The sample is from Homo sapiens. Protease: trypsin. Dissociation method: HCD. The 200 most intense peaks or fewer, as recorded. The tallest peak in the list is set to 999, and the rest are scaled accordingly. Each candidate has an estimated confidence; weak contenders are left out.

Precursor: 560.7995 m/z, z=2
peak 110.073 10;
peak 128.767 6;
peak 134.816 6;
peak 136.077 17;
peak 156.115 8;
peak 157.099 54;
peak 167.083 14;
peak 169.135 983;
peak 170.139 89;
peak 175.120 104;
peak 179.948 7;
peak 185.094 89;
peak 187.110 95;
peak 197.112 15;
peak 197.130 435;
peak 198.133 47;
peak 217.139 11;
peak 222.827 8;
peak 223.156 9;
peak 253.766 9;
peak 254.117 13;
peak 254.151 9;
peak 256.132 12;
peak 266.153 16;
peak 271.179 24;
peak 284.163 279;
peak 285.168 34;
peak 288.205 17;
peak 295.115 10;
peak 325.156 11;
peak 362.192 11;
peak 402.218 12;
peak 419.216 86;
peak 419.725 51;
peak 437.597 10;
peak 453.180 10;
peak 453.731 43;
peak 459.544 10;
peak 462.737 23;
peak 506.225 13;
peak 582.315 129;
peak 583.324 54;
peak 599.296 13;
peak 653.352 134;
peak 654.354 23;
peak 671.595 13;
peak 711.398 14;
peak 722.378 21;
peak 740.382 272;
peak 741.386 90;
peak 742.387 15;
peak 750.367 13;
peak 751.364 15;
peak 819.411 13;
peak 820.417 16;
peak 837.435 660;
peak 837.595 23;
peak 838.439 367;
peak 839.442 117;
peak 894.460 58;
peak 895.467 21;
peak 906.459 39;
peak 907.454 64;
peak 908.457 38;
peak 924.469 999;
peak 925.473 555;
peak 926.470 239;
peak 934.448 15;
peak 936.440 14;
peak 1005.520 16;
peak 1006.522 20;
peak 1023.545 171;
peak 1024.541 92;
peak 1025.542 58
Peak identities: y1+ +R 175.120, y2+ +L 288.205, y4+ +YM 582.315, y5+ +A 653.352, y6+ +S 740.382, y7+ +P 837.435, y7++ 419.216, y8+ +S 924.469, y8++ 462.737, y9+ +V 1023.545, b2+ +PV 197.130, b3+ +S 284.163, y2-NH3+ 271.179, y3-NH3+ 402.218, y6-H2O+ 722.378, y7-NH3+ 820.417, y8-H2O+ 906.459, y8-NH3+ 907.454, y8-H2O++ 453.731, y9-H2O+ 1005.520, y9-NH3+ 1006.522, b3-H2O+ 266.153, a2+ 169.135, internal SP-CO 157.099, internal SP-H2O 167.083, internal SP 185.094, internal VS 187.110, internal PSA 256.132, internal YM 295.115, imm. Y 136.077, a2+ isotope 170.139, b2+ isotope 198.133, b3+ isotope 285.168, y5+ isotope 654.354, y6+ isotope 741.386, y6+ 2nd isotope 742.387, y7+ isotope 838.439, y7+ 2nd isotope 839.442, y8-NH3+ isotope 908.457, y8+ isotope 925.473, y8+ 2nd isotope 926.470, y9+ isotope 1024.541, y9+ 2nd isotope 1025.542
Top hit: PVSPSAYMLR
ID confidence: 0.99
Lower-ranked matches: none close
Elemental formula: C50H81N13O14S
Theoretical neutral mass: 1119.5747 Da
Backbone bonds with an ion: 8 of 9
Species: Homo sapiens
Stretches of unproven order: Y7-M8